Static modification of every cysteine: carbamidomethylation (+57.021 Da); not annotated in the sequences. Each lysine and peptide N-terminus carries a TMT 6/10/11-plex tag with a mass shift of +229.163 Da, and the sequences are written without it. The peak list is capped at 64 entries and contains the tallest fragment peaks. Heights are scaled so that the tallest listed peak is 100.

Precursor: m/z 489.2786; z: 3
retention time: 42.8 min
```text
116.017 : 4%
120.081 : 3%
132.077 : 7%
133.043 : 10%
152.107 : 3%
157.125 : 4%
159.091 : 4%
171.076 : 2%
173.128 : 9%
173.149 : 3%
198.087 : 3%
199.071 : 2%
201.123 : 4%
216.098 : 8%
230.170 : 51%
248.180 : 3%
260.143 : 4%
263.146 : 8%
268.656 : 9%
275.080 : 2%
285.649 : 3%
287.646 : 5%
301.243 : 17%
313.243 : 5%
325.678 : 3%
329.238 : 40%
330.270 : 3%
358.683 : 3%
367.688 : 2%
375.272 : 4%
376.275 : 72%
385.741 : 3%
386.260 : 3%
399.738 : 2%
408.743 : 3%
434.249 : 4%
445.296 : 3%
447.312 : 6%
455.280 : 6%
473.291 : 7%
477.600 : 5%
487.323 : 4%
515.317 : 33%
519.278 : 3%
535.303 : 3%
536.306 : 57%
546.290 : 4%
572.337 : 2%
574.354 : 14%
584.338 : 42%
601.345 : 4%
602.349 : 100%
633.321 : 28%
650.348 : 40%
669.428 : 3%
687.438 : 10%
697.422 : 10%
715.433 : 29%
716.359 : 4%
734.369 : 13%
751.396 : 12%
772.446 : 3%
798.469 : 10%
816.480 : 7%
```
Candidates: {"VWSLTNCK": "secure"}
Modifications: only the fixed ones; Molecular formula: C60[13C]8H110N14[15N]2O17S; Monoisotopic mass: 1464.8165 Da; Explained intensity: 84%; Backbone bonds with an ion: 7 of 7; Measured neutral mass: 1464.814 Da; Residues the ladder does not order: none
Peak labels:
| m/z | ion |
|---|---|
| 133.04 | Imm-C(cam) |
| 159.09 | Imm-W |
| 173.13 | internal SL-28 |
| 198.09 | internal TN-18 |
| 201.12 | internal SL |
| 216.10 | internal TN |
| 230.17 | cleaved tag |
| 260.14 | y2-17^2+ |
| 268.66 | y2^2+ |
| 275.08 | internal NC |
| 301.24 | a1 |
| 325.68 | y3^2+ |
| 329.24 | b1 |
| 367.69 | y4-17^2+ |
| 376.28 | y1 |
| 487.32 | a2 |
| 515.32 | b2 |
| 519.28 | y2-17 |
| 536.31 | y2 |
| 574.35 | a3 |
| 584.34 | b3-18 |
| 602.35 | b3 |
| 633.32 | y3-17 |
| 650.35 | y3 |
| 687.44 | a4 |
| 697.42 | b4-18 |
| 715.43 | b4 |
| 734.37 | y4-17 |
| 751.40 | y4 |
| 798.47 | b5-18 |
| 816.48 | b5 |

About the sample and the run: Material from Eriocheir sinensis was analysed. Androgenic glands ground in liquid nitrogen, sonicated in lysis buffer, proteins digested; peptides likely fractionated and analysed by LC-MS/MS on a Q Exactive HF. Sample details: material: androgenic gland. Proteins were subjected to digestion with trypsin. Instrument: Q Exactive HF (fragmentation by HCD).